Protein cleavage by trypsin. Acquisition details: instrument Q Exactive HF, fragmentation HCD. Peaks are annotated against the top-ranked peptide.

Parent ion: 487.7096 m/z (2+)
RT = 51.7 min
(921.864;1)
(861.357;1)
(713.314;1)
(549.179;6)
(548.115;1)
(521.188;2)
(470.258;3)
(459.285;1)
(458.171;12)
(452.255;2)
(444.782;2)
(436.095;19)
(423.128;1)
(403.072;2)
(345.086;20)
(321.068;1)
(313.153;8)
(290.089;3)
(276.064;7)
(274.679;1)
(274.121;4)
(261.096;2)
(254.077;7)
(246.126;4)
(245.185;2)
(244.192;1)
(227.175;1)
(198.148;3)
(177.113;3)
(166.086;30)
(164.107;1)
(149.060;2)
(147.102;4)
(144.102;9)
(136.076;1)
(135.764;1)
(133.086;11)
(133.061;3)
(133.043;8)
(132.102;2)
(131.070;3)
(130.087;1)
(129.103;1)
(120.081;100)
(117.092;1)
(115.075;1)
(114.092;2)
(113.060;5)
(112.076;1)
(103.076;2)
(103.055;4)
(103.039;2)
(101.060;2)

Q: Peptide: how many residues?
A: It contains 7 residues.

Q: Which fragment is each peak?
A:
y1+	166.086
y2+	313.153
b2+	276.064
b3+	436.095
b4+	549.179
II internal	227.175
C[Carbamidomethyl]I-CO internal	246.126
C[Carbamidomethyl]I internal	274.121
C[Carbamidomethyl]C[Carbamidomethyl] internal	321.068
imm. F	120.081
imm. C(cam)	133.043

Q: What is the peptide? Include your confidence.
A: DC[Carbamidomethyl]C[Carbamidomethyl]IIFF
Reliability: highly likely

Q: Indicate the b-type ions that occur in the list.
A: b2, b3 and b4.